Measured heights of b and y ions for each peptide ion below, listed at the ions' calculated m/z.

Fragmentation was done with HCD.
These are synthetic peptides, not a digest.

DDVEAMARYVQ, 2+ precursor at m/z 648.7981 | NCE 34
147.076 ... 0.59 = y1
231.061 ... 0.52 = b2
246.145 ... 0.12 = y2
330.130 ... 0.36 = b3
409.208 ... 0.02 = y3
444.698 ... 0.03 = b8^2+
459.172 ... 0.15 = b4
530.209 ... 0.10 = b5
565.309 ... 0.20 = y4
636.346 ... 0.48 = y5
661.250 ... 0.01 = b6
767.387 ... 0.62 = y6
838.424 ... 1.00 = y7
888.388 ... 0.20 = b8
967.467 ... 0.77 = y8
1051.451 ... 0.20 = b9
1066.535 ... 0.06 = y9
1150.520 ... 0.14 = b10

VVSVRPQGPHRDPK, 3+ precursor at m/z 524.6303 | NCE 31
147.113 ... 0.04 = y1
199.144 ... 0.05 = b2
244.166 ... 0.36 = y2
643.857 ... 0.03 = y11^2+
664.863 ... 1.00 = b12^2+
687.373 ... 0.57 = y12^2+
736.908 ... 0.16 = y13^2+

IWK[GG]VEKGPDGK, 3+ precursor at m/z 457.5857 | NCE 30
147.113 ... 0.05 = y1
204.134 ... 0.40 = y2
300.171 ... 0.11 = b2
301.169 ... 0.03 = y6^2+
319.161 ... 0.03 = y3
415.224 ... 0.07 = y8^2+
416.214 ... 0.06 = y4
473.235 ... 0.28 = y5
536.293 ... 0.70 = y9^2+
542.309 ... 0.06 = b3
584.311 ... 0.02 = b9^2+
601.330 ... 0.26 = y6
629.333 ... 1.00 = y10^2+
730.373 ... 0.16 = y7
829.441 ... 0.31 = y8
1071.579 ... 0.05 = y9

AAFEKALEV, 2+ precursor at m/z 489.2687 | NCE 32
118.086 ... 1.00 = y1
143.081 ... 0.72 = b2
247.129 ... 0.08 = y2
290.150 ... 0.13 = b3
418.232 ... 0.10 = y7^2+
419.193 ... 0.15 = b4
547.287 ... 0.23 = b5
559.345 ... 0.49 = y5
618.325 ... 0.44 = b6
688.388 ... 0.47 = y6
731.409 ... 0.29 = b7
835.456 ... 0.50 = y7
860.451 ... 0.17 = b8
906.493 ... 0.06 = y8

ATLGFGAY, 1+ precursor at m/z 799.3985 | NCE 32
173.092 ... 0.28 = b2
182.081 ... 0.71 = y1
253.118 ... 0.49 = y2
286.176 ... 0.10 = b3
310.140 ... 0.30 = y3
343.198 ... 1.00 = b4
457.208 ... 0.28 = y4
490.266 ... 0.13 = b5
547.287 ... 0.15 = b6
618.325 ... 0.14 = b7
627.314 ... 0.11 = y6

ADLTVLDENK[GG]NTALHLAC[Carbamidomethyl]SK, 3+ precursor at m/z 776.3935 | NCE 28
147.113 ... 0.03 = y1
187.071 ... 0.05 = b2
234.145 ... 0.04 = y2
300.155 ... 0.12 = b3
394.175 ... 0.06 = y3
401.203 ... 0.19 = b4
465.213 ... 0.10 = y4
500.271 ... 0.08 = b5
557.787 ... 0.02 = y10^2+
578.297 ... 0.08 = y5
678.856 ... 0.06 = y11^2+
715.356 ... 0.18 = y6
735.878 ... 0.13 = y12^2+
800.399 ... 0.19 = y13^2+
828.440 ... 0.07 = y7
857.425 ... 0.05 = b8
857.912 ... 0.57 = y14^2+
899.477 ... 0.06 = y8
914.455 ... 1.00 = y15^2+
963.989 ... 0.47 = y16^2+
1000.524 ... 0.07 = y9
1014.513 ... 0.41 = y17^2+
1071.055 ... 0.07 = y18^2+
1114.567 ... 0.10 = y10

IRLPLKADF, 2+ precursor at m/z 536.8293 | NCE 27
166.086 ... 0.13 = y1
270.192 ... 0.05 = b2
281.113 ... 0.16 = y2
352.150 ... 0.06 = y3
361.258 ... 0.04 = b6^2+
383.277 ... 0.07 = b3
396.776 ... 0.32 = b7^2+
454.290 ... 1.00 = b8^2+
480.245 ... 0.07 = y4
593.413 ... 0.31 = b5
690.382 ... 0.05 = y6
721.508 ... 0.35 = b6
792.545 ... 0.13 = b7
803.466 ... 0.05 = y7
907.572 ... 0.01 = b8

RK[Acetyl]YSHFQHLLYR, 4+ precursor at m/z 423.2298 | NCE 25
175.119 ... 0.08 = y1
282.679 ... 0.16 = y4^2+
289.158 ... 0.03 = b4^2+
327.214 ... 0.06 = b2
338.182 ... 0.41 = y2
351.208 ... 0.08 = y5^2+
357.688 ... 0.15 = b5^2+
371.870 ... 0.13 = y8^3+
376.190 ... 0.24 = b8^3+
400.881 ... 0.02 = y9^3+
413.884 ... 0.08 = b9^3+
415.238 ... 0.02 = y6^2+
431.222 ... 0.08 = b6^2+
451.266 ... 1.00 = y3
451.579 ... 0.02 = b10^3+
488.772 ... 0.22 = y7^2+
490.277 ... 0.07 = b3
495.251 ... 0.43 = b7^2+
557.301 ... 0.16 = y8^2+
563.781 ... 0.94 = b8^2+
564.350 ... 0.22 = y4
577.309 ... 0.09 = b4
600.817 ... 0.05 = y9^2+
620.323 ... 0.07 = b9^2+
676.865 ... 0.01 = b10^2+
701.409 ... 0.07 = y5
714.368 ... 0.06 = b5
829.468 ... 0.03 = y6
861.437 ... 0.05 = b6
976.536 ... 0.01 = y7
989.495 ... 0.14 = b7

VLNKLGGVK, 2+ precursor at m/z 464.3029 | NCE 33
147.113 ... 0.19 = y1
213.160 ... 0.17 = b2
246.181 ... 0.03 = y2
301.205 ... 0.02 = y6^2+
303.203 ... 0.04 = y3
327.203 ... 0.06 = b3
358.227 ... 0.19 = y7^2+
360.224 ... 0.28 = y4
414.769 ... 0.32 = y8^2+
455.298 ... 0.09 = b4
473.308 ... 0.35 = y5
568.382 ... 0.02 = b5
601.403 ... 0.26 = y6
682.425 ... 0.06 = b7
715.446 ... 1.00 = y7
781.493 ... 0.01 = b8
828.530 ... 0.31 = y8

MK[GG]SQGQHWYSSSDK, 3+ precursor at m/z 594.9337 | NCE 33
147.113 ... 0.25 = y1
262.140 ... 0.13 = y2
295.142 ... 0.02 = b4^2+
323.652 ... 0.02 = b5^2+
349.172 ... 0.13 = y3
374.186 ... 0.15 = b2
436.204 ... 0.16 = y4
456.211 ... 0.09 = b7^2+
461.218 ... 0.08 = b3
505.222 ... 0.20 = y8^2+
523.236 ... 0.33 = y5
549.251 ... 0.04 = b8^2+
597.762 ... 0.16 = y10^2+
630.783 ... 0.03 = b9^2+
646.298 ... 0.04 = b5
661.792 ... 0.07 = y11^2+
686.299 ... 0.51 = y6
705.308 ... 1.00 = y12^2+
761.331 ... 0.02 = b12^2+
774.356 ... 0.08 = b6
818.844 ... 0.02 = b13^2+
826.377 ... 0.20 = y13^2+
872.378 ... 0.43 = y7
911.415 ... 0.10 = b7
1009.437 ... 0.16 = y8
1194.517 ... 0.10 = y10
1409.608 ... 0.02 = y12

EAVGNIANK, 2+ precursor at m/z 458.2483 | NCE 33
147.113 ... 0.12 = y1
201.087 ... 0.26 = b2
261.156 ... 0.39 = y2
300.155 ... 0.02 = b3
332.193 ... 0.46 = y3
358.208 ... 0.03 = y7^2+
445.277 ... 0.20 = y4
471.220 ... 0.02 = b5
559.320 ... 0.16 = y5
616.341 ... 1.00 = y6
715.410 ... 0.26 = y7
786.447 ... 0.04 = y8